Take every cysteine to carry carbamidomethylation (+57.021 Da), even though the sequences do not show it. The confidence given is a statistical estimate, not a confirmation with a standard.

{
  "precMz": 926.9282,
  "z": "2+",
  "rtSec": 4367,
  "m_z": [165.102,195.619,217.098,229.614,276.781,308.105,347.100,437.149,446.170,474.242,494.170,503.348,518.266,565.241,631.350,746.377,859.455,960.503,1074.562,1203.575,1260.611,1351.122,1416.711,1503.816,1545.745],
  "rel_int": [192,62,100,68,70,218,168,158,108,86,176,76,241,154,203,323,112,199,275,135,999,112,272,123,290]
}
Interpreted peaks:
1260.611	y12
746.377	y7
1545.745	y15
1074.562	y10
1416.711	y14
518.266	y5
308.105	b2
631.350	y6
960.503	y9
494.170	b4
347.100	internal CEG
437.149	b3
1203.575	y11
859.455	y8
446.170	internal CEGV
Best candidate: FCEGVGENTLDIANASR
Confidence: high, 99%
Calculated mass: 1851.8421 Da
Explained intensity: 79%
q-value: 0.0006
Residues the ladder does not order: F1-C2, A13-R17

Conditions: Proteolytic enzyme: trypsin. The mass spectrometer used was Q Exactive, with HCD as the fragmentation method.